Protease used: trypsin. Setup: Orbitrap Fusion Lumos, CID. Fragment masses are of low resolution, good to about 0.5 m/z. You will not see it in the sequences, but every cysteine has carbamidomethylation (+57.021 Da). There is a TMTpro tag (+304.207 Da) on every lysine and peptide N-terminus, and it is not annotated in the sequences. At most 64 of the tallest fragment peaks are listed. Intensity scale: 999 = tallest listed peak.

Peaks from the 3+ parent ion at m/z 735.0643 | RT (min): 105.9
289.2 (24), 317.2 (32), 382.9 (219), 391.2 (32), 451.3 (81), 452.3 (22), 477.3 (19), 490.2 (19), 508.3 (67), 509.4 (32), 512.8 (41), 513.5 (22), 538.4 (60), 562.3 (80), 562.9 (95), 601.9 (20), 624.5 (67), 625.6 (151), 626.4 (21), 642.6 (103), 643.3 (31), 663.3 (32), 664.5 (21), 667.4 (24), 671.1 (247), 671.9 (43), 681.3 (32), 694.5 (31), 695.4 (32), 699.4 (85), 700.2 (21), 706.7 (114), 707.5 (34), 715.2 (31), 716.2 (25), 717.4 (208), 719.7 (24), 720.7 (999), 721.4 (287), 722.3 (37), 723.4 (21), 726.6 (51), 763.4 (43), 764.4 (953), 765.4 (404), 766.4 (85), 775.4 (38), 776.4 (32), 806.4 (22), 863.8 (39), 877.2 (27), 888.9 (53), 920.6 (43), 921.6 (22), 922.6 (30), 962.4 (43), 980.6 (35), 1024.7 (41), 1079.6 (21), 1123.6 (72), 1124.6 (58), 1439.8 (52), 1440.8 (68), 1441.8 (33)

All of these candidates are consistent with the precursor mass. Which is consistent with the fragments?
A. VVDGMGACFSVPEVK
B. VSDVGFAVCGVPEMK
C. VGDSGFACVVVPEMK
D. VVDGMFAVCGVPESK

D fits best. Matched b and y ions: 8 for A, 7 for B, 3 for C and 13 for D.

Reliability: firm
Marked peaks: 382.9 -> y4(2+); 451.3 -> y1; 452.3 -> y1 iso1; 512.8 -> b7(2+); 538.4 -> y2; 562.3 -> b8(2+); 625.6 -> y9(2+); 642.6 -> b9(2+); 667.4 -> y3; 671.1 -> b10(2+); 699.4 -> y10(2+); 720.7 -> b11(2+); 764.4 -> y4; 765.4 -> y4 iso1; 806.4 -> b5; 920.6 -> y6; 921.6 -> y6 iso1; 1024.7 -> b7; 1123.6 -> b8; 1124.6 -> b8 iso1; 1439.8 -> b11